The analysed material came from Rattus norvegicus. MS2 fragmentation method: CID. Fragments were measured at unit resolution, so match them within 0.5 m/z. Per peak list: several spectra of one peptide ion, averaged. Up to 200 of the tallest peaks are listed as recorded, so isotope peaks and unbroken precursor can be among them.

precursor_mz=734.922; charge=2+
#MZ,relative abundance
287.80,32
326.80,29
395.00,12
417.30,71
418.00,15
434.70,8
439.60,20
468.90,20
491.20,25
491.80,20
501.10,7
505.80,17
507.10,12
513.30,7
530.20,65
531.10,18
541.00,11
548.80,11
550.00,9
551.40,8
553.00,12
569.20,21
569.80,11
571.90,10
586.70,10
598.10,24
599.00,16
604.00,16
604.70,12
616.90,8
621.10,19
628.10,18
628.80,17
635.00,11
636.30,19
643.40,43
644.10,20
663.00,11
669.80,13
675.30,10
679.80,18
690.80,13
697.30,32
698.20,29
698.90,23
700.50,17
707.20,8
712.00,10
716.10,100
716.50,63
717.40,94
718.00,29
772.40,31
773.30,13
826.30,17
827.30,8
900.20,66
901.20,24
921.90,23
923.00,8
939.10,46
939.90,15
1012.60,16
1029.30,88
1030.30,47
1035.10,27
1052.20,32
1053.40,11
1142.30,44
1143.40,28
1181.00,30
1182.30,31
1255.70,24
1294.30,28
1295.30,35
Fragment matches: y2 +LR = 287.80, y4 +LE = 530.20, y5 +L = 643.40, y6 +E = 772.40, y7 +Q = 900.20, y8 +E = 1029.30, y9 +L = 1142.30, y10++ +L = 628.10, b3 +VNL = 326.80, b5 +LE = 569.20, b6 +Q = 697.30, b7 +E = 826.30, b8 +L = 939.10, b9 +L = 1052.20, b11 +EL = 1294.30, y4-NH3 = 513.30, a5 = 541.00, y4 M+1 = 531.10, y6 M+1 = 773.30, b7 M+1 = 827.30, y7 M+1 = 901.20, b8 M+1 = 939.90, y8 M+1 = 1030.30, y9 M+1 = 1143.40
Sequence: VNLLEQELLELR (near certain, 99%)
Formula: C65H113N17O21; Protein's organism: Rattus norvegicus; Residues whose order the peaks leave open: V1-N2